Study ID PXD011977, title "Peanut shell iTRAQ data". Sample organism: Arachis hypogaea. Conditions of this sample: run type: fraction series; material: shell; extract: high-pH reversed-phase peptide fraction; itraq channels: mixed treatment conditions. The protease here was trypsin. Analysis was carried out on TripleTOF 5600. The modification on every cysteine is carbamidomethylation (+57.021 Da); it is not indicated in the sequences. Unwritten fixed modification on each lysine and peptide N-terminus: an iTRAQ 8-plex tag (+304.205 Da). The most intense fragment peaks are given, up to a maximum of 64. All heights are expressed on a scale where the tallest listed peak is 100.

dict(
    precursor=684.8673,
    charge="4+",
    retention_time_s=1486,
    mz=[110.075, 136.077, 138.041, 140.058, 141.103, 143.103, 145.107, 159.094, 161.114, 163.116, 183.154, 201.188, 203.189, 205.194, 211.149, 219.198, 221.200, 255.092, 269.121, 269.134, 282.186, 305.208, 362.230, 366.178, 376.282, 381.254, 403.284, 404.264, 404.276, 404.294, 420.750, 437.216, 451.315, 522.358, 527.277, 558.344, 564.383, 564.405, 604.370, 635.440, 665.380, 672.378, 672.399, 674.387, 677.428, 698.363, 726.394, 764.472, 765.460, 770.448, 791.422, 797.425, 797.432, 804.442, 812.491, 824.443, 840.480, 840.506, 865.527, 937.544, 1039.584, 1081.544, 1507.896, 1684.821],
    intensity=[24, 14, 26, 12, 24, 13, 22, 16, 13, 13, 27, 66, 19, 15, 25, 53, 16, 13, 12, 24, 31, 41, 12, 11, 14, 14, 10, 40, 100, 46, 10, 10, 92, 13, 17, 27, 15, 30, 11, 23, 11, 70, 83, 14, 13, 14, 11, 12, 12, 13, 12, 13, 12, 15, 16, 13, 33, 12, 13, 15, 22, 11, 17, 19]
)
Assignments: 451.315 is y1 +K, 564.405 is y2 +L, 635.440 is y3 +A, 764.472 is y4 +E, 865.527 is y5 +T, 1039.584 is y7 +SS, 404.276 is b1 +V, 672.399 is b4 +PGN, 840.480 is b6 +PA, 937.544 is b7 +P, 376.282 is a1, 812.491 is a6, 269.121 is internal-PGN, 366.178 is internal-PGNP, 305.208 is whole tag
What it could be:
* VPGNPAPIAVGSTTMSSTEALK [good, 90%]
Theoretical neutral mass: 2735.4989 Da; Explained intensity: 35%; Bonds covered: 10 of 21; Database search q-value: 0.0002; Source protein: SUI1 domain-containing protein (Ahy_A08g040719, A0A445C052); Position in protein: 138-159; Organism: Arachis hypogaea; Measured neutral mass: 2735.440 Da